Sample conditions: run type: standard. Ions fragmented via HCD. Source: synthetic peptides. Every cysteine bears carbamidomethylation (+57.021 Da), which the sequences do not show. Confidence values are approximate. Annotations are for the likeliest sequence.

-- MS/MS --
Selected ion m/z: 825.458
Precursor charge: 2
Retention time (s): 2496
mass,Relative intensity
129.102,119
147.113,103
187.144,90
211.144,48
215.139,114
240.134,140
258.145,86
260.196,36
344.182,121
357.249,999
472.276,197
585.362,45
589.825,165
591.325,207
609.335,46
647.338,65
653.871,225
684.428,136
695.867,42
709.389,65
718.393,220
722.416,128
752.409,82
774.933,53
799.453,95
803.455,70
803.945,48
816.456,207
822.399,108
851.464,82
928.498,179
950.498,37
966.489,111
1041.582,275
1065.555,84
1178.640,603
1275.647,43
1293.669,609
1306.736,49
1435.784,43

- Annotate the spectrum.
  357.249 -> y3+ | 1293.669 -> b11+ | 1178.640 -> b10+ | 1041.582 -> y9+ | 653.871 -> y11++ | 718.393 -> y12++ | 816.456 -> prec-H2O++ | 591.325 -> b5-H2O+ | 472.276 -> b4+ | 928.498 -> y8+ | 589.825 -> b10++ | 240.134 -> int(EK-H2O) | 684.428 -> y6+ | 722.416 -> b6+ | 344.182 -> b3+ | 129.102 -> y1-H2O+ | 215.139 -> b2+ | 966.489 -> b8+ | 147.113 -> y1+ | 799.453 -> y7+ | 187.144 -> a2+ | 258.145 -> int(EK) | 1065.555 -> b9+ | 752.409 -> b13++ | 851.464 -> b7+ | 647.338 -> b11++ | 709.389 -> y12-H2O++ | 774.933 -> y13++ | 1306.736 -> y11+ | 211.144 -> int(PL) | 609.335 -> b5+ | 585.362 -> y5+ | 1435.784 -> y12+ | 1275.647 -> b11-H2O+ | 695.867 -> b12++ | 260.196 -> y2+

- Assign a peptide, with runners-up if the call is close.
    TLEKHLEDVLDPLK | high, 99%

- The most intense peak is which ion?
  You are looking at y3+ at m/z 357.249, which corresponds to the last 3 residues (PLK), charge 1+.

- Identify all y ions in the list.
  y1, y2, y3, y5, y6, y7, y8, y9, y11, y12 and y13.

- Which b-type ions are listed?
  b2, b3, b4, b5, b6, b7, b8, b9, b10, b11, b12 and b13.